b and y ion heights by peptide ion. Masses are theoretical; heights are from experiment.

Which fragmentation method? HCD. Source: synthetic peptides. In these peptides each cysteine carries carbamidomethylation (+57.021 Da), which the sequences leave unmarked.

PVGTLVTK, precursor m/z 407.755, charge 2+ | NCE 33
147.113 22 y1
197.128 26 b2
248.160 49 y2
254.150 41 b3
347.229 22 y3
355.198 15 b4
460.313 7 y4
468.282 15 b5
561.361 4 y5
567.350 5 b6
618.382 100 y6
717.451 60 y7

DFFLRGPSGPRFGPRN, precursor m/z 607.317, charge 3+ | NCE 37
133.061 43 y1
263.103 65 b2
386.215 11 y3
410.171 19 b3
422.233 8 y7 2+
443.236 36 y4
450.744 9 y8 2+
542.786 18 y10 2+
571.297 100 y11 2+
590.305 39 y5
615.823 10 b11 2+
649.347 4 y12 2+
679.356 12 b5
689.357 17 b12 2+
705.889 6 y13 2+
717.867 19 b13 2+
736.378 10 b6
766.394 6 b14 2+
844.444 9 b15 2+
977.484 10 b9

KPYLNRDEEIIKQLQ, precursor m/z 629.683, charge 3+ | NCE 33
147.076 100 y1
195.113 13 b3 2+
226.155 15 b2
260.160 46 y2
386.727 1 b6 2+
388.219 10 y3
389.218 5 b3
444.240 4 b7 2+
502.302 2 b4
508.762 4 b8 2+
516.314 22 y4
573.283 18 b9 2+
629.398 11 y5
629.825 46 b10 2+
686.367 42 b11 2+
693.373 13 y11 2+
749.915 17 y12 2+
750.414 62 b12 2+
814.444 21 b13 2+
831.446 24 y13 2+
870.986 12 b14 2+
879.973 52 y14 2+
1145.559 4 b9
1258.643 4 b10
1371.727 12 b11

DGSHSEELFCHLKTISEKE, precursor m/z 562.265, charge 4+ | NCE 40
148.060 100 y1
173.056 9 b2
276.155 97 y2
307.114 5 b6 2+
371.636 9 b7 2+
397.147 33 b4
405.198 10 y3
417.732 7 y7 2+
484.179 27 b5
492.230 55 y4
542.803 23 y9 2+
605.314 21 y5
613.221 38 b6
622.819 25 y10 2+
696.353 26 y11 2+
706.362 17 y6
742.264 80 b7
834.457 14 y7
855.348 22 b8
947.541 12 y8

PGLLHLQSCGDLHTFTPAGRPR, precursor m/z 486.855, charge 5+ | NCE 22
155.081 3 b2
252.149 1 y7 3+
259.658 6 b5 2+
268.166 2 b3
272.172 1 y2
316.200 4 b6 2+
327.196 2 y6 2+
377.720 2 y7 2+
380.229 6 b7 2+
380.540 12 y10 3+
381.250 1 b4
418.235 100 y11 3+
423.745 2 b8 2+
451.254 9 y8 2+
456.577 1 y12 3+
475.585 1 y13 3+
476.907 15 b13 3+
501.778 37 y9 2+
503.761 1 b9 2+
510.589 6 b14 3+
518.309 10 b5
528.928 2 y14 3+
532.271 1 b10 2+
557.939 13 y15 3+
570.307 8 y10 2+
589.785 51 b11 2+
600.625 3 y16 3+
631.393 2 b6
638.320 2 y17 3+
646.327 2 b12 2+
684.363 1 y12 2+
712.873 1 y13 2+
759.451 2 b7
836.405 1 y15 2+